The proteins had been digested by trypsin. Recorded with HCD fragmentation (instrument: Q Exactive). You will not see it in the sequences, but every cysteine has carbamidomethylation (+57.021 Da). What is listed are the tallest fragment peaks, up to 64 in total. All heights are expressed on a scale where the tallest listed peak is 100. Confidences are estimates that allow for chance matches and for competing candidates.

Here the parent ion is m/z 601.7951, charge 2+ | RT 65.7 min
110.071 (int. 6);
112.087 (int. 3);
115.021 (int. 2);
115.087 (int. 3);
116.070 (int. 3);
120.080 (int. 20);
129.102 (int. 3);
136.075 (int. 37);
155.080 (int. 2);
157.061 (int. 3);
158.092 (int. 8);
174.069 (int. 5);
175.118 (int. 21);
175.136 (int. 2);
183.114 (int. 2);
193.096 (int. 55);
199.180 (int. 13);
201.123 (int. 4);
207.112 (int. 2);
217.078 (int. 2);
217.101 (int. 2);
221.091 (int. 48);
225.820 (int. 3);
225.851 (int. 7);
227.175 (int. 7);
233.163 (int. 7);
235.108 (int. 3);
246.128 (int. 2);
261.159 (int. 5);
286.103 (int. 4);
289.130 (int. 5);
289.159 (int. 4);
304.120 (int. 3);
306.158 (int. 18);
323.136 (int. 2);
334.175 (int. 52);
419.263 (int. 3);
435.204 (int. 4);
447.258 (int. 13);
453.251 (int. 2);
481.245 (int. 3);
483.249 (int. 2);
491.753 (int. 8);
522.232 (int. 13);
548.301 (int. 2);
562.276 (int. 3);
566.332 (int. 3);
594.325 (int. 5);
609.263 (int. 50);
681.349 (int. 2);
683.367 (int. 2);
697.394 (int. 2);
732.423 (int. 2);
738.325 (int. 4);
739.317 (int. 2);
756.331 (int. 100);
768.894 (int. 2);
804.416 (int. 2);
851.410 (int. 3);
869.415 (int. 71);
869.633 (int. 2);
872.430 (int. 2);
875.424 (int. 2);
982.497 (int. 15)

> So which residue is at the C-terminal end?
R = arginine.

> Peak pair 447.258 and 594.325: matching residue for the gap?
The gap equals 147.067 and corresponds to phenylalanine (F), which has a residue mass of 147.068.

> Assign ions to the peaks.
y1 (175.118); y2 (306.158); y3 (435.204); y4 (522.232); y5 (609.263); y6 (756.331); y7 (869.415); y8 (982.497); y8²⁺ (491.753); b2 (221.091); b3 (334.175); b4 (447.258); b5 (594.325); y1-NH3 (158.092); y2-NH3 (289.130); y6-H2O (738.325); y7-H2O (851.410); a2 (193.096); a4 (419.263); a5 (566.332); internal IL-CO (199.180); internal FS-CO (207.112); internal IL (227.175); internal LF-CO (233.163); internal FS (235.108); internal LF (261.159); imm R-NH3 (112.087); imm F (120.080); imm Y (136.075)

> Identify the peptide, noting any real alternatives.
GYILFSSEMR
P(correct): 99%